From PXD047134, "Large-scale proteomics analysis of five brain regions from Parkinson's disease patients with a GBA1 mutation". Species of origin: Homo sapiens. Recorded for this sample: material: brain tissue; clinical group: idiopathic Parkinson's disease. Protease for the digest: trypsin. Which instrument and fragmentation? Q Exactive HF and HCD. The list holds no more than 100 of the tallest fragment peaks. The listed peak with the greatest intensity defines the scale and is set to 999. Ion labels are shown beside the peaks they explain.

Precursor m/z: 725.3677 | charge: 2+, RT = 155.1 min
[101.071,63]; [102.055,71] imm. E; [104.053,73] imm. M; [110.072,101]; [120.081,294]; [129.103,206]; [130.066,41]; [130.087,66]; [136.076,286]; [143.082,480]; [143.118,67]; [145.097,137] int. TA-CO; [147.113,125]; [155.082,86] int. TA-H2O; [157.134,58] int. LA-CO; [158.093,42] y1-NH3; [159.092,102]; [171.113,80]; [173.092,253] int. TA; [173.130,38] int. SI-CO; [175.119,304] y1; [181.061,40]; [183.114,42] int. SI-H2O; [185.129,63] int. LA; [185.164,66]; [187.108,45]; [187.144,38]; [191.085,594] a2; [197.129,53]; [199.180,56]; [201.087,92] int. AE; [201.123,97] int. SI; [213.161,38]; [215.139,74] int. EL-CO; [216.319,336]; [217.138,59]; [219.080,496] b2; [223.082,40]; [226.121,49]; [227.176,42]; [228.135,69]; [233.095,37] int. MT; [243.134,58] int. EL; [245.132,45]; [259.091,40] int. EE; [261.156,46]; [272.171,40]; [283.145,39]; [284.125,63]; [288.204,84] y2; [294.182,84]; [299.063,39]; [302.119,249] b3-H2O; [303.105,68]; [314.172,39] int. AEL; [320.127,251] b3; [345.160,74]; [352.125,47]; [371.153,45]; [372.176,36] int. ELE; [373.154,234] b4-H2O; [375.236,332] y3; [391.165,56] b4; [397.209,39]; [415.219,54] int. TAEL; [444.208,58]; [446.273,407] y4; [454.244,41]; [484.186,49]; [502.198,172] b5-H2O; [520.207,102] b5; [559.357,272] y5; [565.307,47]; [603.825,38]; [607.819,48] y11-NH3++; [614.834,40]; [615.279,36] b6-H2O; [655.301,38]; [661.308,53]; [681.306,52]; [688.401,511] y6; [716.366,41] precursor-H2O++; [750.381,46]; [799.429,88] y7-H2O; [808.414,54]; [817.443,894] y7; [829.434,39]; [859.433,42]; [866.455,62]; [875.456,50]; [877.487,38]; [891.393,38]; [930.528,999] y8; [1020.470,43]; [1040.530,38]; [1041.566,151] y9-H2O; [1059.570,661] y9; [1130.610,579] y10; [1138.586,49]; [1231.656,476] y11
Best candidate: SMTAELEELASIR
Match confidence: confident, 99%
PTMs: none
Theoretical neutral mass: 1448.7181 Da
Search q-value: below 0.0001
Protein: SH3 and multiple ankyrin repeat domains protein 3 (SHANK3, Q9BYB0)
Position in protein: 770-782
Neutral mass: 1448.721 Da
Order not shown by the fragments: S1-M2